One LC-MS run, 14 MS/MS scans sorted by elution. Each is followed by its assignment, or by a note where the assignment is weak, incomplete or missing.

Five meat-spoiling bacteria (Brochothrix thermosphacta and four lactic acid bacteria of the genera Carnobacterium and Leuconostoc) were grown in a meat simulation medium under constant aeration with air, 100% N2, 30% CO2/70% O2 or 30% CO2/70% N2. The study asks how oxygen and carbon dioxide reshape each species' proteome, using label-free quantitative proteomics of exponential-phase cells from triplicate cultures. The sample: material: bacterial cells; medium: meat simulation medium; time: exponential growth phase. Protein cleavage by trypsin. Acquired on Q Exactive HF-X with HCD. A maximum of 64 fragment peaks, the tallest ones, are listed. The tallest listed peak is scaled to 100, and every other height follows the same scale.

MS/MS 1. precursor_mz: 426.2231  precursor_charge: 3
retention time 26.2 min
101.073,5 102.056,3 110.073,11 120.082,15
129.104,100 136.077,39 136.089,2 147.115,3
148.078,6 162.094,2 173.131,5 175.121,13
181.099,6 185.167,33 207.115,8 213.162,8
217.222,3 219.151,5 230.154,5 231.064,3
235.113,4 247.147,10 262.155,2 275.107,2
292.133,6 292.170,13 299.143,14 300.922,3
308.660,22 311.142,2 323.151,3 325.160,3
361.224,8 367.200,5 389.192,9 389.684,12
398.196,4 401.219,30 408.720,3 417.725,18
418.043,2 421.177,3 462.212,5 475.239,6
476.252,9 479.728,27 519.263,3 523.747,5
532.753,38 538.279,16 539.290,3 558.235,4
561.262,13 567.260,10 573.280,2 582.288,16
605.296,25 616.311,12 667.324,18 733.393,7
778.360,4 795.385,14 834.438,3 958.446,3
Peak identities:
* 175.12 = y1
* 262.16 = y2
* 361.22 = y3
* 476.25 = y4
* 605.30 = y5
* 733.39 = y6
* 367.20 = y6²⁺
* 834.44 = y7
* 417.73 = y7²⁺
* 475.24 = y8²⁺
* 532.75 = y9²⁺
* 582.29 = y10²⁺
* 213.16 = b2
* 408.72 = y7-H2O²⁺
* 523.75 = y9-H2O²⁺
* 573.28 = y10-H2O²⁺
* 185.17 = a2
* 102.06 = immonium E
Call: LVDDTKEDVSR, probability 99%
Modifications: none
Molecular formula: C52H89N15O22
Monoisotopic mass: 1275.6307 Da
Share of listed intensity explained: 29%
Bond coverage: 10 of 10
Stretches of unproven order: none

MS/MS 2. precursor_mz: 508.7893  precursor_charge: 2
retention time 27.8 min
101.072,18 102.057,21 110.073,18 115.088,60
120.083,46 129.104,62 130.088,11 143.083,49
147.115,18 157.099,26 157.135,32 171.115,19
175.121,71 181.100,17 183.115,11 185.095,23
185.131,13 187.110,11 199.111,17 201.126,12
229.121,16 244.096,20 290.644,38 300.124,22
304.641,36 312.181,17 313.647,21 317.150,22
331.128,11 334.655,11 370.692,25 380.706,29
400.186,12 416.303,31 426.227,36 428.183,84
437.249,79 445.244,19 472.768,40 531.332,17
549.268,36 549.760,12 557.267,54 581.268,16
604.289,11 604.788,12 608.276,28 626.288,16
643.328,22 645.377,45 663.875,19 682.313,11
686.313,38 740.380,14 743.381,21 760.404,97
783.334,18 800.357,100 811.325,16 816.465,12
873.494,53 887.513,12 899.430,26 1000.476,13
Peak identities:
* 175.12 = y1
* 416.30 = y3
* 531.33 = y4
* 645.38 = y5
* 760.40 = y6
* 380.71 = y6²⁺
* 873.49 = y7
* 437.25 = y7²⁺
* 472.77 = y8²⁺
* 143.08 = b2
* 743.38 = y6-NH3
* 115.09 = a2
Call: AALDNDKLR with an M+1 precursor, probability 99%
Modifications: none
Molecular formula: C42H74N14O15
Monoisotopic mass: 1014.5458 Da
Share of listed intensity explained: 32%
Bond coverage: 7 of 8
Stretches of unproven order: K7-L8

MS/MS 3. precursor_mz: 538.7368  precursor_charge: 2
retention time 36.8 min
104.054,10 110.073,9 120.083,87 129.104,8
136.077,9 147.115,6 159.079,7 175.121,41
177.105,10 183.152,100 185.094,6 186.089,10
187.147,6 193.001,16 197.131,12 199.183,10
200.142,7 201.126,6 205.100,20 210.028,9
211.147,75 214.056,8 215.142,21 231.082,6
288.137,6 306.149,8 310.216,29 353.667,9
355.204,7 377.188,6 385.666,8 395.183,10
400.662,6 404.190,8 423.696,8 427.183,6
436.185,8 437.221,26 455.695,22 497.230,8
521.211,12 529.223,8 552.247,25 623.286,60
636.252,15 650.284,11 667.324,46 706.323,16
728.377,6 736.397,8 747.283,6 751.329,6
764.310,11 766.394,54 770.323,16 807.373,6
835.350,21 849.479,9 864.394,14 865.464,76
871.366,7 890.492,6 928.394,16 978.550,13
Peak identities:
* 175.12 = y1
* 437.22 = y3
* 552.25 = y4
* 623.29 = y5
* 770.32 = y6
* 385.67 = y6²⁺
* 871.37 = y7
* 436.19 = y7²⁺
* 928.39 = y8
* 205.10 = b2
* 306.15 = b3
* 706.32 = y6-CH4SO
* 353.67 = y6-CH4SO²⁺
* 807.37 = y7-CH4SO
* 404.19 = y7-CH4SO²⁺
* 427.18 = y7-H2O²⁺
* 864.39 = y8-CH4SO
* 455.70 = y8-H2O²⁺
* 288.14 = b3-H2O
* 177.11 = a2
* 104.05 = immonium M
* 120.08 = immonium F
Call: FGTM[Oxidation]ADFDR with an M+1 precursor, probability 99%
Modifications: oxidation on M4
Molecular formula: C46H66N12O16S
Monoisotopic mass: 1074.4440 Da
Share of listed intensity explained: 38%
Bond coverage: 7 of 8
Stretches of unproven order: F7-D8

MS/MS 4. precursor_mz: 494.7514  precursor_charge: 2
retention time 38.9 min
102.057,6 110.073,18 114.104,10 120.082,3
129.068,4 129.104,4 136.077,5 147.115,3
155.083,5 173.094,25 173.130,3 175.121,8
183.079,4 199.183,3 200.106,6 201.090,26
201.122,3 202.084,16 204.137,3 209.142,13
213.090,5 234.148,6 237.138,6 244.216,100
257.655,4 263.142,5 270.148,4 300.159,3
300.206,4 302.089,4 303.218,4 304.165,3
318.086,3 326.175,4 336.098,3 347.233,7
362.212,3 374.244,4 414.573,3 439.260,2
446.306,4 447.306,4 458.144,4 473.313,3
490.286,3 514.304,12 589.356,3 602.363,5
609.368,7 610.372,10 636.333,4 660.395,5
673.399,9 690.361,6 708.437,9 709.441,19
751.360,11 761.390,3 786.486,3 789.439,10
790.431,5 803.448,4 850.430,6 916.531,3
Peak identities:
* 175.12 = y1
* 636.33 = y4
* 751.36 = y5
* 850.43 = y6
* 237.14 = b2
* 209.14 = a2
* 110.07 = immonium H
* 120.08 = immonium F
Call: HVDFWQR with an M+1 precursor, probability 50% or another sequence or form, probability 50%

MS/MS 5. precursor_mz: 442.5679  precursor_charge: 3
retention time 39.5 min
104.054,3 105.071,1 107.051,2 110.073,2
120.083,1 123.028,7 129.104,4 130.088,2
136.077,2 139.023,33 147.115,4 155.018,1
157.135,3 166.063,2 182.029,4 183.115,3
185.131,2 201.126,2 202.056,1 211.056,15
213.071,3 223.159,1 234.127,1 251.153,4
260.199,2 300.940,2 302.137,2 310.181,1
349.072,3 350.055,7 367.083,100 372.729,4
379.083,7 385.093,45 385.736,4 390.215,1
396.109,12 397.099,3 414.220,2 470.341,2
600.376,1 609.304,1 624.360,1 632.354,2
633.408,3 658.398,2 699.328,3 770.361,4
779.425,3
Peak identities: no ion series assigned
Call: not identified

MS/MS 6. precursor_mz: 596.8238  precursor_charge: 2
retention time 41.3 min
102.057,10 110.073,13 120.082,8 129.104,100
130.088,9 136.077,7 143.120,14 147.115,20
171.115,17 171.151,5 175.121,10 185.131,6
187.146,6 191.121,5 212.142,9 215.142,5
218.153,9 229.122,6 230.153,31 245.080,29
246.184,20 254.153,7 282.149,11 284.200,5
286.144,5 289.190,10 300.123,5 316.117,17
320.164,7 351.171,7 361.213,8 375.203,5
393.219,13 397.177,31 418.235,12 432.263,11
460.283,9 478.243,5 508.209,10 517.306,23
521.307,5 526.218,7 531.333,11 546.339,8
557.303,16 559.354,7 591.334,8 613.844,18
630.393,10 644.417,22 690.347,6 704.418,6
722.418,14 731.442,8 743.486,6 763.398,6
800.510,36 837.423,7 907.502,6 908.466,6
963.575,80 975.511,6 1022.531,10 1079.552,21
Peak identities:
* 147.12 = y1
* 246.18 = y2
* 361.21 = y3
* 460.28 = y4
* 559.35 = y5
* 722.42 = y6
* 907.50 = y8
* 1022.53 = y9
* 1079.55 = y10
* 171.12 = b2
* 286.14 = b3
* 129.10 = y1-H2O
* 130.09 = y1-NH3
* 143.12 = a2
* 136.08 = immonium Y
Call: IGN[Deamidated]GQYVVDVK, probability 99%
Modifications: deamidation on N3
Molecular formula: C53H85N13O18
Monoisotopic mass: 1191.6136 Da
Share of listed intensity explained: 31%
Bond coverage: 9 of 10
Stretches of unproven order: G4-Q5

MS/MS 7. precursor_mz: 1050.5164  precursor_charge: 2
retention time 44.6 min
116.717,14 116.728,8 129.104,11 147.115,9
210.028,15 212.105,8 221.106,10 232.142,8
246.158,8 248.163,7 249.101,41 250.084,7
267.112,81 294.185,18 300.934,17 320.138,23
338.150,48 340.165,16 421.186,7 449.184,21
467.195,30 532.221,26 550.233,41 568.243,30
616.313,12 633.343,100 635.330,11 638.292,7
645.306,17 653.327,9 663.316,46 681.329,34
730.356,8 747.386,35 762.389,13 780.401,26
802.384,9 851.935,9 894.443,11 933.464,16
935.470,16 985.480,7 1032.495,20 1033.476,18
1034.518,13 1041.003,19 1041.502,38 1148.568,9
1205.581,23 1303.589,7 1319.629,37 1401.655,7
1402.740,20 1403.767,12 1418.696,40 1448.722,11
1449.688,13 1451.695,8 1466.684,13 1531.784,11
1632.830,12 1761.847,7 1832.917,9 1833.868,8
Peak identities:
* 147.12 = y1
* 294.19 = y2
* 633.34 = y5
* 747.39 = y6
* 933.46 = y7
* 1034.52 = y8
* 1148.57 = y9
* 1205.58 = y10
* 1319.63 = y11
* 1418.70 = y12
* 1531.78 = y13
* 1632.83 = y14
* 1832.92 = y16
* 267.11 = b2
* 338.15 = b3
* 467.20 = b4
* 568.24 = b5
* 681.33 = b6
* 780.40 = b7
* 894.44 = b8
* 1466.68 = b13
* 129.10 = y1-H2O
* 616.31 = y5-NH3
* 730.36 = y6-NH3
* 249.10 = b2-H2O
* 320.14 = b3-H2O
* 449.18 = b4-H2O
* 550.23 = b5-H2O
* 663.32 = b6-H2O
* 762.39 = b7-H2O
* 1041.00 = prec-H2O²⁺
* 1041.50 = prec-NH3²⁺
* 212.11 = int NP
* 340.17 = int PNQ
Call: EHAETIVNGNTWNPNQFK with an M+1 precursor, probability 99%
Modifications: none
Molecular formula: C92H135N27O30
Monoisotopic mass: 2097.9868 Da
Share of listed intensity explained: 72%
Bond coverage: 14 of 17
Stretches of unproven order: E1-H2, P14-Q16

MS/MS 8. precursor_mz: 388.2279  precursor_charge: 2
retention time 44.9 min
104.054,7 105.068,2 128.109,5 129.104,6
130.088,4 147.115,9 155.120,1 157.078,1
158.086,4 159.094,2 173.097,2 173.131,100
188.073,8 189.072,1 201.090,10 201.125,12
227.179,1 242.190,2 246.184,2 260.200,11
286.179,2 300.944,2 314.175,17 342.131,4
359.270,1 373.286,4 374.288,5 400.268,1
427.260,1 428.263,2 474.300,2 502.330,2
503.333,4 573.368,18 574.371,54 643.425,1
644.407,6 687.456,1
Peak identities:
* 147.12 = y1
* 246.18 = y2
* 359.27 = y3
* 474.30 = y4
* 644.41 = y6
* 189.07 = b2
* 129.10 = y1-H2O
* 130.09 = y1-NH3
* 104.05 = immonium M
Call: MGLN[Deamidated]LVK, probability 90%
Modifications: deamidation on N4
Molecular formula: C34H62N8O10S
Monoisotopic mass: 774.4310 Da
Share of listed intensity explained: 12%
Bond coverage: 6 of 6
Stretches of unproven order: none

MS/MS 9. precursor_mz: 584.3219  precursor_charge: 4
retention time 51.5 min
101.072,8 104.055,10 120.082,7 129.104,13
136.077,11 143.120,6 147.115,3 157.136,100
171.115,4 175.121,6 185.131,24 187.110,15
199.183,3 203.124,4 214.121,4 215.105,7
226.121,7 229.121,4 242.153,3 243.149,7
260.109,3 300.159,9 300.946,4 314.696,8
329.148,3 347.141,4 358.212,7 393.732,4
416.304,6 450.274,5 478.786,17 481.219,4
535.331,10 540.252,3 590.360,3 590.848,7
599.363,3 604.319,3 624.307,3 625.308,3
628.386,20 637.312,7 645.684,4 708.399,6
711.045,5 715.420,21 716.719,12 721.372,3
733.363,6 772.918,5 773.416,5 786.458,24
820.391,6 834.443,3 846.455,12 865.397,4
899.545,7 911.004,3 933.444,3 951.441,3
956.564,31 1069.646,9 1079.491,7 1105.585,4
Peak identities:
* 175.12 = y1
* 416.30 = y3
* 628.39 = y5
* 314.70 = y5²⁺
* 715.42 = y6
* 358.21 = y6²⁺
* 786.46 = y7
* 393.73 = y7²⁺
* 899.55 = y8
* 450.27 = y8²⁺
* 956.56 = y9
* 478.79 = y9²⁺
* 1069.65 = y10
* 535.33 = y10²⁺
* 599.36 = y11²⁺
* 708.40 = y13²⁺
* 772.92 = y14²⁺
* 846.46 = y15²⁺
* 716.72 = y19³⁺
* 185.13 = b2
* 300.16 = b3
* 590.36 = y11-H2O²⁺
* 590.85 = y11-NH3²⁺
* 157.14 = a2
* 143.12 = int IG-CO
* 171.12 = int IG
* 187.11 = int DV-CO
* 214.12 = int VN
* 215.11 = int DV
* 229.12 = int ID
* 242.15 = int QI
* 243.15 = int NK
* 260.11 = int MQ
* 329.15 = int DVN
* 347.14 = int SMQ
* 101.07 = immonium Q
* 104.06 = immonium M
* 120.08 = immonium F
* 773.42 = y14²⁺ M+1
Call: AIDVNKFESMQIGLASPDKIR with an M+2 precursor, probability 95%
Modifications: none
Molecular formula: C102H170N28O32S
Monoisotopic mass: 2331.2257 Da
Share of listed intensity explained: 79%
Bond coverage: 14 of 20
Stretches of unproven order: A1-I2, V4-K6, S9-M10, P17-D18, K19-I20

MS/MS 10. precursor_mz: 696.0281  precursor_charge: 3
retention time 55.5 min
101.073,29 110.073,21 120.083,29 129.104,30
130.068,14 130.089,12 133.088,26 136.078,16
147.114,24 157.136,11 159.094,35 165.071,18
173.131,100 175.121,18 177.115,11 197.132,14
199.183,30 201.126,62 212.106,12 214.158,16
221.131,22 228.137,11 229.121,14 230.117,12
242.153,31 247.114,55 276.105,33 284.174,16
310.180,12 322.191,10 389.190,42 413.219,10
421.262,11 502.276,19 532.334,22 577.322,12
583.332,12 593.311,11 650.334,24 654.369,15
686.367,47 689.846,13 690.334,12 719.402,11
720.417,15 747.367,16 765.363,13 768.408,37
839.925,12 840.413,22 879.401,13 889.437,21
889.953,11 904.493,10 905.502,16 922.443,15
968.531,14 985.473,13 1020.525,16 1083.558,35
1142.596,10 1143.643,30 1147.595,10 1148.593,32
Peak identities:
* 147.11 = y1
* 284.17 = y2
* 413.22 = y3
* 583.33 = y5
* 654.37 = y6
* 768.41 = y7
* 968.53 = y9
* 1083.56 = y10
* 276.11 = b2
* 389.19 = b3
* 502.28 = b4
* 889.44 = b7
* 129.10 = y1-H2O
* 130.09 = y1-NH3
* 212.11 = b2-CH4SO
* 242.15 = int AAV
* 101.07 = immonium Q
* 110.07 = immonium H
* 159.09 = immonium W
Call: M[Oxidation]QLISWNIDSINAAVEHK with an M+1 precursor, probability 99%
Modifications: oxidation on M1
Molecular formula: C91H145N25O29S
Monoisotopic mass: 2084.0361 Da
Share of listed intensity explained: 33%
Bond coverage: 12 of 17
Stretches of unproven order: M1-Q2, S5-N7, S10-I11, A14-V15

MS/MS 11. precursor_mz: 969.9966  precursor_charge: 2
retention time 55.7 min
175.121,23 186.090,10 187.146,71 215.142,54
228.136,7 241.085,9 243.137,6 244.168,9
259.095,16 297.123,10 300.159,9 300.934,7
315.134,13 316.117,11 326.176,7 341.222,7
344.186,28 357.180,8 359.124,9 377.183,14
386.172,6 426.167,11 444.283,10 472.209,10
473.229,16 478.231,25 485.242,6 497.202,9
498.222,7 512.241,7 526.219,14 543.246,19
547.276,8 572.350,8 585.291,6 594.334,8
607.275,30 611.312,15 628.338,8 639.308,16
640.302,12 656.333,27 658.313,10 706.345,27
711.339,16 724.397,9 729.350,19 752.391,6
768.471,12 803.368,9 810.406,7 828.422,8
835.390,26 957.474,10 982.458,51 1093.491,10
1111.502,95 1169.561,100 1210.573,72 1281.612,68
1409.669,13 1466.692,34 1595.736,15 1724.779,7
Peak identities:
* 594.33 = y5
* 957.47 = y8
* 1169.56 = y10
* 300.16 = b3
* 543.25 = b5
* 656.33 = b6
* 706.35 = y6-NH3
* 526.22 = b5-NH3
* 639.31 = b6-NH3
* 752.39 = b7-NH3
* 628.34 = a6
Call: LADENLIPDAYENLYGK with an M+1 precursor, probability 90%
Modifications: none
Molecular formula: C87H132N20O30
Monoisotopic mass: 1936.9418 Da
Share of listed intensity explained: 20%
Bond coverage: 6 of 16
Stretches of unproven order: L1-D3, E4-N5, P8-D9, A10-E12, N13-K17

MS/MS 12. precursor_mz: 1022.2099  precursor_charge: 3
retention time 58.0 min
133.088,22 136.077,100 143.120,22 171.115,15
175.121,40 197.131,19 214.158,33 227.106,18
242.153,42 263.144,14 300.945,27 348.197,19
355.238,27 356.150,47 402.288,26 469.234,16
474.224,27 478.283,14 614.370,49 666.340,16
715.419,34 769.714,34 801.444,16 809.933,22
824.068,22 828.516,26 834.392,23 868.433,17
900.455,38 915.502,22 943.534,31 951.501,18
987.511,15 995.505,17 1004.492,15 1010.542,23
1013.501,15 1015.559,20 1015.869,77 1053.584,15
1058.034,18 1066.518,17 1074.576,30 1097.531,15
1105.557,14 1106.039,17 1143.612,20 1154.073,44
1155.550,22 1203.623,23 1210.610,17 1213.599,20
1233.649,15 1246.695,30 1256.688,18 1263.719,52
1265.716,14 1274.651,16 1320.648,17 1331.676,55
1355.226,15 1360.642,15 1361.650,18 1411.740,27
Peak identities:
* 175.12 = y1
* 402.29 = y3
* 614.37 = y5
* 715.42 = y6
* 943.53 = y8
* 1074.58 = y9
* 1203.62 = y10
* 1274.65 = y11
* 1331.68 = y12
* 666.34 = y12²⁺
* 900.46 = y16²⁺
* 242.15 = b2
* 355.24 = b3
* 1053.58 = b9
* 1263.72 = b11
* 809.93 = b14²⁺
* 1246.70 = b11-NH3
* 214.16 = a2
* 1015.87 = prec-NH3³⁺
* 356.15 = int PEE
* 469.23 = int LPEE
Call: QLLQDLGREPLPEEIGAEMDLTPDKVR with an M+2 precursor, probability 99%
Modifications: none
Molecular formula: C132H220N36O45S
Monoisotopic mass: 3061.5754 Da
Share of listed intensity explained: 44%
Bond coverage: 14 of 26
Stretches of unproven order: Q1-L2, Q4-E9, P10-L11, P12-E14, D20-L21, P23-D24, K25-V26

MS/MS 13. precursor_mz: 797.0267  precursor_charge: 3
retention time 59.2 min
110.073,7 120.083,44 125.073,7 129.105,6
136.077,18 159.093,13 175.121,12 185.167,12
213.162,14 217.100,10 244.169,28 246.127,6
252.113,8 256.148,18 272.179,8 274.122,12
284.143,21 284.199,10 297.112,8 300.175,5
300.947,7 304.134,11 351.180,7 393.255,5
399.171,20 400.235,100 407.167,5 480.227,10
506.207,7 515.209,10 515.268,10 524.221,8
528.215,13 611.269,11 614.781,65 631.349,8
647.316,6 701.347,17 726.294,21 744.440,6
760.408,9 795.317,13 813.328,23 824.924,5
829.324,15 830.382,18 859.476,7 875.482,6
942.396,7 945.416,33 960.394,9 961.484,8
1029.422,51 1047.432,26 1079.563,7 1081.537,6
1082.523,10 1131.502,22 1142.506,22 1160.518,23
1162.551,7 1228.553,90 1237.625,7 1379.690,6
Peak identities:
* 175.12 = y1
* 400.24 = y3
* 515.27 = y4
* 701.35 = y5
* 830.38 = y6
* 945.42 = y7
* 1131.50 = y8
* 1228.55 = y9
* 614.78 = y9²⁺
* 252.11 = b2
* 351.18 = b3
* 480.23 = b4
* 611.27 = b5
* 726.29 = b6
* 813.33 = b7
* 407.17 = b7²⁺
* 960.39 = b8
* 1047.43 = b9
* 524.22 = b9²⁺
* 1160.52 = b10
* 795.32 = b7-H2O
* 942.40 = b8-H2O
* 1029.42 = b9-H2O
* 515.21 = b9-H2O²⁺
* 1142.51 = b10-H2O
* 256.15 = int PW-CO
* 284.14 = int PW
* 399.17 = int PWD
* 528.22 = int PWDE
* 829.32 = int PWDEWD
* 110.07 = immonium H
* 120.08 = immonium F
* 159.09 = immonium W
Call: HNVEMDSFSLPWDEWDPQR with an M+1 precursor, probability 99%
Modifications: none
Molecular formula: C106H146N28O34S
Monoisotopic mass: 2387.0277 Da
Share of listed intensity explained: 74%
Bond coverage: 16 of 18
Stretches of unproven order: H1-N2, P17-Q18

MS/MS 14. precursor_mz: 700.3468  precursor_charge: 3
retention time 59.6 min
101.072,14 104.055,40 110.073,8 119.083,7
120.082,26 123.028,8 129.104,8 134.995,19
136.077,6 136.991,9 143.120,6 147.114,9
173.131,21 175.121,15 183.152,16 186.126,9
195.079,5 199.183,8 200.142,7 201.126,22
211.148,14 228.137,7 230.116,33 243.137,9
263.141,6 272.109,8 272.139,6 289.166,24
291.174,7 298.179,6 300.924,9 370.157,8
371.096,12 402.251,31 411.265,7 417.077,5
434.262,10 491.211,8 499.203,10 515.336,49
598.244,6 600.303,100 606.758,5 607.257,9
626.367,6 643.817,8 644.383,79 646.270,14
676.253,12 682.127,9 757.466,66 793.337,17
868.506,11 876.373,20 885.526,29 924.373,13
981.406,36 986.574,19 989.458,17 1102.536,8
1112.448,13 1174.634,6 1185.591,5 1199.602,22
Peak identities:
* 175.12 = y1
* 289.17 = y2
* 402.25 = y3
* 515.34 = y4
* 644.38 = y5
* 757.47 = y6
* 885.53 = y7
* 986.57 = y8
* 1174.63 = y10
* 370.16 = b3
* 499.20 = b4
* 646.27 = b5
* 793.34 = b6
* 981.41 = b8
* 491.21 = b8²⁺
* 1112.45 = b9
* 607.26 = b10²⁺
* 272.14 = y2-NH3
* 626.37 = y5-H2O
* 868.51 = y7-NH3
* 434.26 = y7-H2O²⁺
* 598.24 = b10-H2O²⁺
* 200.14 = int IN-CO
* 228.14 = int IN
* 230.12 = int TQ
* 243.14 = int LE
* 101.07 = immonium Q
* 104.06 = immonium M
* 110.07 = immonium H
* 120.08 = immonium F
Call: TMHEFFMGMTQLELINR with an M+1 precursor, probability 99%
Modifications: none
Molecular formula: C92H144N24O26S3
Monoisotopic mass: 2096.9846 Da
Share of listed intensity explained: 58%
Bond coverage: 14 of 16
Stretches of unproven order: T1-H3